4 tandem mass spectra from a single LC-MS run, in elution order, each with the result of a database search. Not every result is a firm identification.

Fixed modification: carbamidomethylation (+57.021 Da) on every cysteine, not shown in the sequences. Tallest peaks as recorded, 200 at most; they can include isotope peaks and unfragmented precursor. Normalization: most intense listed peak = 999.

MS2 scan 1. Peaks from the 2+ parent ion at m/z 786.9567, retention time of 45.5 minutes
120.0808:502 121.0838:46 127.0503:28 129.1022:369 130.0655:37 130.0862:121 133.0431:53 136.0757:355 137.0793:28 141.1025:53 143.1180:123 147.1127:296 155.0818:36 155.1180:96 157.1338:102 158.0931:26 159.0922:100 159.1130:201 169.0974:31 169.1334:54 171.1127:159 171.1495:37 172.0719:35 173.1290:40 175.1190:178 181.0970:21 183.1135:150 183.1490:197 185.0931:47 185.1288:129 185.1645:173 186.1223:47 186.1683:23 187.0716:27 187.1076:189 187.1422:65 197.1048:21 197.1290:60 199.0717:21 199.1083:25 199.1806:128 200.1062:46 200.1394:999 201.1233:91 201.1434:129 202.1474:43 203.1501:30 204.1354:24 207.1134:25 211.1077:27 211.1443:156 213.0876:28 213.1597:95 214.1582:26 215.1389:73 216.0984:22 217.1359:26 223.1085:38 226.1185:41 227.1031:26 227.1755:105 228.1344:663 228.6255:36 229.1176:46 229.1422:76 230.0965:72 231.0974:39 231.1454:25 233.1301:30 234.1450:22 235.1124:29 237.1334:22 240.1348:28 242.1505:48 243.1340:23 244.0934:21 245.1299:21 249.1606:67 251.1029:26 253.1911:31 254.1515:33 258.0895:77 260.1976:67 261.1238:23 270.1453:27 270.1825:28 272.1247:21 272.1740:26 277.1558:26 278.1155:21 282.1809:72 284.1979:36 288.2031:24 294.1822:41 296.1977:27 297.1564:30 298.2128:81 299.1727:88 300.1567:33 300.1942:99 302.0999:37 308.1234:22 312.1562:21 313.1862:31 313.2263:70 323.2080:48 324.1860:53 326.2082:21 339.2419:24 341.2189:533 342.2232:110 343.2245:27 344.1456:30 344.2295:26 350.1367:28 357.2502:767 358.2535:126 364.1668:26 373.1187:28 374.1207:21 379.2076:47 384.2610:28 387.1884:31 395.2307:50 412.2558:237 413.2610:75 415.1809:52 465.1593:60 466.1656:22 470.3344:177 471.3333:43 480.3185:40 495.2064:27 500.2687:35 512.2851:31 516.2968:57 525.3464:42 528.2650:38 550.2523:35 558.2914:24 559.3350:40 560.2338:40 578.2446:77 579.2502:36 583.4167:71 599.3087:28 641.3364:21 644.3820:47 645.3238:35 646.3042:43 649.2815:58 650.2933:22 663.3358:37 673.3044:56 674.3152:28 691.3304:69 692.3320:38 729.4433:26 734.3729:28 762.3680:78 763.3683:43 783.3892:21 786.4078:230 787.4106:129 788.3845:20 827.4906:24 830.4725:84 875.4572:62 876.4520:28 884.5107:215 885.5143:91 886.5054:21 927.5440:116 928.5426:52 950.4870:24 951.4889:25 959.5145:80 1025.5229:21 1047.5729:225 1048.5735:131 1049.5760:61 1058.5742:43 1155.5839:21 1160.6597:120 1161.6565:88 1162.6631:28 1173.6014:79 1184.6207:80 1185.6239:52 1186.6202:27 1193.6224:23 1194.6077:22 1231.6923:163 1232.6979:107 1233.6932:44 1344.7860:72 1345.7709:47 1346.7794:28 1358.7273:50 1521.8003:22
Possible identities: {"NLLALYGEDILPIK as its M+1 isotope": "99%"}
Matched intensity: 53%
Backbone bonds with an ion: 11 of 13
Fragment matches:
| m/z | ion |
|---|---|
| 129.1022 | y1-18 |
| 130.0862 | y1-17 |
| 136.0757 | imm. Y |
| 137.0793 | imm. Y M+1 |
| 147.1127 | y1 |
| 157.1338 | LA-28 internal |
| 183.1490 | LP-28 internal |
| 185.1288 | LA internal |
| 187.0716 | GE internal |
| 199.1806 | LL-28 internal |
| 200.1394 | a2 |
| 201.1233 | DI-28 internal |
| 201.1434 | a2 M+1 |
| 202.1474 | a2 M+2 |
| 211.1077 | b2-17 |
| 211.1443 | LP internal |
| 227.1755 | LL internal |
| 228.1344 | b2 |
| 229.1176 | DI internal |
| 249.1606 | LY-28 internal |
| 260.1976 | y2 |
| 277.1558 | LY internal |
| 298.2128 | LLA internal |
| 302.0999 | GED internal |
| 313.2263 | a3 |
| 323.2080 | b3-18 |
| 339.2419 | y3-18 |
| 341.2189 | b3 |
| 342.2232 | b3 M+1 |
| 343.2245 | b3 M+2 |
| 350.1367 | YGE internal |
| 357.2502 | y3 |
| 358.2535 | y3 M+1 |
| 384.2610 | a4 |
| 395.2307 | b4-17 |
| 412.2558 | b4 |
| 413.2610 | b4 M+1 |
| 415.1809 | GEDI internal |
| 465.1593 | YGED internal |
| 466.1656 | YGED internal M+1 |
| 470.3344 | y4 |
| 471.3333 | y4 M+1 |
| 583.4167 | y5 |
| 827.4906 | y7 |
| 884.5107 | y8 |
| 885.5143 | y8 M+1 |
| 1047.5729 | y9 |
| 1048.5735 | y9 M+1 |
| 1049.5760 | y9 M+2 |
| 1160.6597 | y10 |
| 1161.6565 | y10 M+1 |
| 1162.6631 | y10 M+2 |
| 1231.6923 | y11 |
| 1232.6979 | y11 M+1 |
| 1233.6932 | y11 M+2 |
| 1344.7860 | y12 |

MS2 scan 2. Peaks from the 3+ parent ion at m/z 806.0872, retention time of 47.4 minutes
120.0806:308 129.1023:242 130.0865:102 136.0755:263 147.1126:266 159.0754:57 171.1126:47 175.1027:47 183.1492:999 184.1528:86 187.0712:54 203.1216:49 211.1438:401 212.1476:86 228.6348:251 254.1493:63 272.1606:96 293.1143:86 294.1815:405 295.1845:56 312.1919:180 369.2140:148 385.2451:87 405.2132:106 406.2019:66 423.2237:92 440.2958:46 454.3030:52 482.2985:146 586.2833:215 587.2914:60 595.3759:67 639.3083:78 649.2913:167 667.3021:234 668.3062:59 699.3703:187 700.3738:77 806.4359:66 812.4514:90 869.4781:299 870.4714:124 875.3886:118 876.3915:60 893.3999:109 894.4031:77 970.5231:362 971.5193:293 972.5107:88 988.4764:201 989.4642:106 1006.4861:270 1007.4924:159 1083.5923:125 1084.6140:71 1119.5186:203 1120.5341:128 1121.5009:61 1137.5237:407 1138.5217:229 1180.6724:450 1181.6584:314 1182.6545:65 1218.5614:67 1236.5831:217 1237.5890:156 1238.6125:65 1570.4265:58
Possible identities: {"EGVE[+14.0157]THPEIMVPLTGILYEFK": "75%", "E[+14.0157]GVETHPEIMVPLTGILYEFK": "5%"}
The doubt is over which residue is modified.
Fragment matches under the best match:
| m/z | ion |
|---|---|
| 120.0806 | imm. F |
| 129.1023 | y1-18 |
| 130.0865 | y1-17 |
| 136.0755 | imm. Y |
| 147.1126 | y1 |
| 159.0754 | a2 |
| 171.1126 | GI internal |
| 183.1492 | PL-28 internal |
| 184.1528 | PL-28 internal M+1 |
| 187.0712 | b2 |
| 211.1438 | PL internal |
| 212.1476 | PL internal M+1 |
| 254.1493 | LTG-18 internal |
| 272.1606 | LTG internal |
| 293.1143 | YE internal |
| 294.1815 | y2 |
| 295.1845 | y2 M+1 |
| 312.1919 | PLT internal |
| 369.2140 | PLTG internal |
| 385.2451 | LTGI internal |
| 405.2132 | y3-18 |
| 406.2019 | y3-17 |
| 423.2237 | y3 |
| 482.2985 | PLTGI internal |
| 586.2833 | y4 |
| 587.2914 | y4 M+1 |
| 639.3083 | a6 |
| 649.2913 | b6-18 |
| 667.3021 | b6 |
| 668.3062 | b6 M+1 |
| 699.3703 | y5 |
| 700.3738 | y5 M+1 |
| 812.4514 | y6 |
| 869.4781 | y7 |
| 875.3886 | b8-18 |
| 876.3915 | b8-18 M+1 |
| 893.3999 | b8 |
| 894.4031 | b8 M+1 |
| 970.5231 | y8 |
| 971.5193 | y8 M+1 |
| 988.4764 | b9-18 |
| 1006.4861 | b9 |
| 1007.4924 | b9 M+1 |
| 1083.5923 | y9 |
| 1119.5186 | b10-18 |
| 1137.5237 | b10 |
| 1138.5217 | b10 M+1 |
| 1180.6724 | y10 |
| 1236.5831 | b11 |
| 1237.5890 | b11 M+1 |

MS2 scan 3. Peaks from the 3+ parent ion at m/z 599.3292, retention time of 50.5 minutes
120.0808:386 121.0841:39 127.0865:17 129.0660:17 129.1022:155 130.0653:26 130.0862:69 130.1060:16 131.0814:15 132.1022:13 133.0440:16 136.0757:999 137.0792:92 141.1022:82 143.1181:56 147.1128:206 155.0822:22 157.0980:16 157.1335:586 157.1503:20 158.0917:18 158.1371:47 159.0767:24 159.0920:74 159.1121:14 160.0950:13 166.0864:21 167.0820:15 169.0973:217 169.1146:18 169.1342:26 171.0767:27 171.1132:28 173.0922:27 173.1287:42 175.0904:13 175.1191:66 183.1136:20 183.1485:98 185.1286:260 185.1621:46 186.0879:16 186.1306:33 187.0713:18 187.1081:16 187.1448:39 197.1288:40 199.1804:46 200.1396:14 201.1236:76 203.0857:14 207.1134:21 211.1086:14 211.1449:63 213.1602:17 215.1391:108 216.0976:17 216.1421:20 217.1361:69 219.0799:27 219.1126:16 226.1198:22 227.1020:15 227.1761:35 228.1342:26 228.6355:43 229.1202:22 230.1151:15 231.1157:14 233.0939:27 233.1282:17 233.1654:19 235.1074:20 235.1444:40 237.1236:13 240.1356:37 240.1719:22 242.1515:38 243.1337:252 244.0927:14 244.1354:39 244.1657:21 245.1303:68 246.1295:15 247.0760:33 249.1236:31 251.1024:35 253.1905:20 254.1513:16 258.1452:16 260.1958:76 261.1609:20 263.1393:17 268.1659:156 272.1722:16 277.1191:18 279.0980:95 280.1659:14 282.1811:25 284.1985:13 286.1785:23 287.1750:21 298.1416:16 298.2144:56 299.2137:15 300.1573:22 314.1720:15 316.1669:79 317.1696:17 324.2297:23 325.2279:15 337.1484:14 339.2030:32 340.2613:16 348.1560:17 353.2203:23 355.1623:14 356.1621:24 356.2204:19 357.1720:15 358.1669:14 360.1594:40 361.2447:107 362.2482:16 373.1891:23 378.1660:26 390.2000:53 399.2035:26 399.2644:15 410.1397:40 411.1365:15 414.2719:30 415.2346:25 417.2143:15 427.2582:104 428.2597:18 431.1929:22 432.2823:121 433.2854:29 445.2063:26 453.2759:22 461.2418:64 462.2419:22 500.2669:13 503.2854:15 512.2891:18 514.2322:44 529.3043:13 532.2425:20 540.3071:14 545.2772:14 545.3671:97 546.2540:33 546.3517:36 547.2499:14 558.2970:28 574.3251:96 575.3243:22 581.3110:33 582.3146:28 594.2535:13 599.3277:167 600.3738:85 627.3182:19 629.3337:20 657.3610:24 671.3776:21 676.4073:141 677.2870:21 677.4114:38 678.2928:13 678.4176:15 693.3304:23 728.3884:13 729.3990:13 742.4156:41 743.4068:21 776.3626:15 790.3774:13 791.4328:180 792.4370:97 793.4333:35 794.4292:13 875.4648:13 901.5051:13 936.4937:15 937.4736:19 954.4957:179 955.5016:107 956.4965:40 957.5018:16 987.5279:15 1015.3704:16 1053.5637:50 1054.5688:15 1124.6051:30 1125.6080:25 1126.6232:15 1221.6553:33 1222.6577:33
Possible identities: {"AIIEFPAVYDMLATIK as its M+1 isotope": "99%"}
Matched intensity: 71%
Backbone bonds with an ion: 14 of 15
Fragment matches:
| m/z | ion |
|---|---|
| 120.0808 | imm. F |
| 121.0841 | imm. F M+1 |
| 129.1022 | y1-18 |
| 130.0862 | y1-17 |
| 130.1060 | y1-18 M+1 |
| 136.0757 | imm. Y |
| 137.0792 | imm. Y M+1 |
| 141.1022 | PA-28 internal |
| 143.1181 | AV-28 internal |
| 147.1128 | y1 |
| 155.0822 | AT-18 internal |
| 157.1335 | a2 |
| 158.1371 | a2 M+1 |
| 169.0973 | PA internal |
| 171.1132 | AV internal |
| 173.0922 | AT internal |
| 185.1286 | b2 |
| 186.1306 | b2 M+1 |
| 187.1448 | TI-28 internal |
| 197.1288 | TI-18 internal |
| 199.1804 | II-28 internal |
| 215.1391 | TI internal |
| 216.1421 | TI internal M+1 |
| 217.1361 | FP-28 internal |
| 219.0799 | DM-28 internal |
| 227.1761 | II internal |
| 235.1444 | VY-28 internal |
| 243.1337 | IE internal |
| 244.1354 | IE internal M+1 |
| 245.1303 | FP internal |
| 247.0760 | DM internal |
| 249.1236 | EF-28 internal |
| 251.1024 | YD-28 internal |
| 260.1958 | y2 |
| 263.1393 | VY internal |
| 268.1659 | PAV internal |
| 277.1191 | EF internal |
| 279.0980 | YD internal |
| 286.1785 | LAT internal |
| 298.2144 | b3 |
| 316.1669 | FPA internal |
| 317.1696 | FPA internal M+1 |
| 356.2204 | IIE internal |
| 360.1594 | DML internal |
| 361.2447 | y3 |
| 362.2482 | y3 M+1 |
| 378.1660 | VYD internal |
| 390.2000 | IEF internal |
| 410.1397 | YDM internal |
| 414.2719 | y4-18 |
| 415.2346 | FPAV internal |
| 417.2143 | MLAT internal |
| 427.2582 | b4 |
| 428.2597 | b4 M+1 |
| 432.2823 | y4 |
| 433.2854 | y4 M+1 |
| 445.2063 | EFPA internal |
| 503.2854 | IIEF internal |
| 545.3671 | y5 |
| 546.2540 | PAVYD internal |
| 574.3251 | b5 |
| 575.3243 | b5 M+1 |
| 671.3776 | b6 |
| 676.4073 | y6 |
| 677.4114 | y6 M+1 |
| 678.4176 | y6 M+2 |
| 742.4156 | b7 |
| 791.4328 | y7 |
| 792.4370 | y7 M+1 |
| 793.4333 | y7 M+2 |
| 936.4937 | y8-18 |
| 937.4736 | y8-17 |
| 954.4957 | y8 |
| 955.5016 | y8 M+1 |
| 956.4965 | y8 M+2 |
| 957.5018 | y8 M+3 |
| 1053.5637 | y9 |
| 1054.5688 | y9 M+1 |
| 1124.6051 | y10 |
| 1125.6080 | y10 M+1 |
| 1221.6553 | y11 |
| 1222.6577 | y11 M+1 |

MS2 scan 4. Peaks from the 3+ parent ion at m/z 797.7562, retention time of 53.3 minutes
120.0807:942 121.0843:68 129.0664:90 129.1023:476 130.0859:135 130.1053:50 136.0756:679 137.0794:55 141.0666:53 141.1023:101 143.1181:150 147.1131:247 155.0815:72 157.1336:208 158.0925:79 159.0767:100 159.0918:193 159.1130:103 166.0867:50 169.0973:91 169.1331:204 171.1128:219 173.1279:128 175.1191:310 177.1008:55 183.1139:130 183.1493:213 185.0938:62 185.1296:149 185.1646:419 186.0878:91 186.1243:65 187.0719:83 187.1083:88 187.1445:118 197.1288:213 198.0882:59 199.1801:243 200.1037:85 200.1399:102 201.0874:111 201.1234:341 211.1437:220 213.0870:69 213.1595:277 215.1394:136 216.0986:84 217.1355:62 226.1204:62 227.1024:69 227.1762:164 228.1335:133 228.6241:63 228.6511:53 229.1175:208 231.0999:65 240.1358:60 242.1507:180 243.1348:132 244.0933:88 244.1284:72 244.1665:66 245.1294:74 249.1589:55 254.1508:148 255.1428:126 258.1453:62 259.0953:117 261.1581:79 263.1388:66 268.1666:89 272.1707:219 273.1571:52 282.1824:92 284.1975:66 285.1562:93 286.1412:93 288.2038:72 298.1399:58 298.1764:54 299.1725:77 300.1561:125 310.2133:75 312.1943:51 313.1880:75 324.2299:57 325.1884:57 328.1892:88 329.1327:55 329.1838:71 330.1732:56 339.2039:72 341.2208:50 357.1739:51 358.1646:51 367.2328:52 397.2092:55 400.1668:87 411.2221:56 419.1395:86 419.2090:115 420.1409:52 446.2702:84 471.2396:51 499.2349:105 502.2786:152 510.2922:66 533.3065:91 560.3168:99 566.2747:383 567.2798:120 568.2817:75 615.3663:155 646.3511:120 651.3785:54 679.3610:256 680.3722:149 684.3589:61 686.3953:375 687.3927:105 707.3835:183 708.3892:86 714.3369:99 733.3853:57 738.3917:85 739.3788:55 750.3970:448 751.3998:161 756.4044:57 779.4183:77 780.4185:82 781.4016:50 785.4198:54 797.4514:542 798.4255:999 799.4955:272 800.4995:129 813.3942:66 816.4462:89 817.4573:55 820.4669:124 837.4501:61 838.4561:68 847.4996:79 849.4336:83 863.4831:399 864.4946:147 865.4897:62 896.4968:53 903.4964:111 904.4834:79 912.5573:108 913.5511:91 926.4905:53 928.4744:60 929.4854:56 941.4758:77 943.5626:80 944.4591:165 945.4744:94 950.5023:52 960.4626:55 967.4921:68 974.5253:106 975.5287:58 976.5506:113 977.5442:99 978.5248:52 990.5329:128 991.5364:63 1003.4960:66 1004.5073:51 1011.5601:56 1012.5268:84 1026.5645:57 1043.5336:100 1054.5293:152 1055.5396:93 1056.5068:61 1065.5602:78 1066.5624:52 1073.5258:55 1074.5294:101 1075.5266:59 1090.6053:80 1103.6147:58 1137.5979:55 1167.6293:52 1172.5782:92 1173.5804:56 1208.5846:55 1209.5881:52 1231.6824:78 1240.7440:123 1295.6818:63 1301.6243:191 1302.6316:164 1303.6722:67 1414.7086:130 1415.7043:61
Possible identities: {"DLKSELSGNVEELILALFM[+15.9949]PR as its M+1 isotope": "90%"}
Matched intensity: 26%
Backbone bonds with an ion: 13 of 20
Protein match: Annexin (ANXA7, A0A8V0ZHE1)
Fragment matches:
| m/z | ion |
|---|---|
| 120.0807 | imm. F |
| 121.0843 | imm. F M+1 |
| 158.0925 | y1-17 |
| 175.1191 | y1 |
| 201.1234 | a2 |
| 229.1175 | b2 |
| 240.1358 | LSG-18 internal |
| 255.1428 | y2-17 |
| 258.1453 | LSG internal |
| 272.1707 | y2 |
| 339.2039 | b3-18 |
| 419.2090 | y3 |
| 502.2786 | y4-64 |
| 566.2747 | y4 |
| 567.2798 | y4 M+1 |
| 568.2817 | y4 M+2 |
| 679.3610 | y5 |
| 686.3953 | y6-64 |
| 687.3927 | y6-64 M+1 |
| 750.3970 | y6 |
| 751.3998 | y6 M+1 |
| 813.3942 | b8-17 |
| 863.4831 | y7 |
| 904.4834 | b17-17^2 |
| 944.4591 | b9 |
| 976.5506 | y8 |
| 1043.5336 | b10 |
| 1172.5782 | b11 |
| 1173.5804 | b11 M+1 |
| 1301.6243 | b12 |
| 1302.6316 | b12 M+1 |
| 1414.7086 | b13 |
| 1415.7043 | b13 M+1 |

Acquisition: Protein cleavage by trypsin. Instrument: Q Exactive HF, HCD.